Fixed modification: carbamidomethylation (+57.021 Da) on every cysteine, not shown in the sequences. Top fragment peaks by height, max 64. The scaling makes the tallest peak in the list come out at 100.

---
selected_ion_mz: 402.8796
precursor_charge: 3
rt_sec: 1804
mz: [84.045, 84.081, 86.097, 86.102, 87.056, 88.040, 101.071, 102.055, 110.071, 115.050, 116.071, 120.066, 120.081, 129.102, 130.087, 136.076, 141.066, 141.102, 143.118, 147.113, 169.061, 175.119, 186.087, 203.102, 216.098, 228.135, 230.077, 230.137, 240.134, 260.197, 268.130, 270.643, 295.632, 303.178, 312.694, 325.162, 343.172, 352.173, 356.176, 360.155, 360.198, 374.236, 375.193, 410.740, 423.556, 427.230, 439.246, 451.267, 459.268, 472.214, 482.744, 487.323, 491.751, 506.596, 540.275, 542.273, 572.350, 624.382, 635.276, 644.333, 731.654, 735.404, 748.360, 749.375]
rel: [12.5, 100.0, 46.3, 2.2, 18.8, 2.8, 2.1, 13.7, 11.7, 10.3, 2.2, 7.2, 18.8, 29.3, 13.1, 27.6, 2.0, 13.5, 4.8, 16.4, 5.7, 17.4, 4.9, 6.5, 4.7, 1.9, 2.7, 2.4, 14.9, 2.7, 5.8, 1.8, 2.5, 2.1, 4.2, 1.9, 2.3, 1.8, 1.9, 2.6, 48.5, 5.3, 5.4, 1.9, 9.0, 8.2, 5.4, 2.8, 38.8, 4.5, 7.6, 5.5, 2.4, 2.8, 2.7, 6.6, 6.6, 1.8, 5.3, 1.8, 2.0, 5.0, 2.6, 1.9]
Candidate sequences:
* NDK(+114.04)YLVGQR [near certain, 99%]
Mods: a diglycine remnant of ubiquitin on K3
Formula: C51H83N17O17
Calculated mass: 1205.6153 Da
Bonds covered: 7 of 8
Source protein: E3 ubiquitin-protein ligase MARCHF6 (Marchf6, Q6ZQ89)
Protein's organism: Mus musculus
What each peak is: Q-NH3 immonium (84.045) | L/I immonium (86.097) | a1 (87.056) | D immonium (88.040) | Q immonium (101.071) | Y immonium (136.076) | y1 (175.119) | b2 (230.077) | y4++ (230.137) | y2 (303.178) | y3-NH3 (343.172) | y3 (360.198) | y4 (459.268) | b3 (472.214) | y5 (572.350) | b4 (635.276) | b5 (748.360)

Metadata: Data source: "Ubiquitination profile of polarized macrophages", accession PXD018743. The sample comes from Mus musculus. Experimental condition: material: macrophages; treatment: interleukin-4; extract: K-ε-GG ubiquitin remnant peptide enrichment. Peptides were produced with trypsin as the protease. Instrument used: Q Exactive. Fragmentation used: HCD.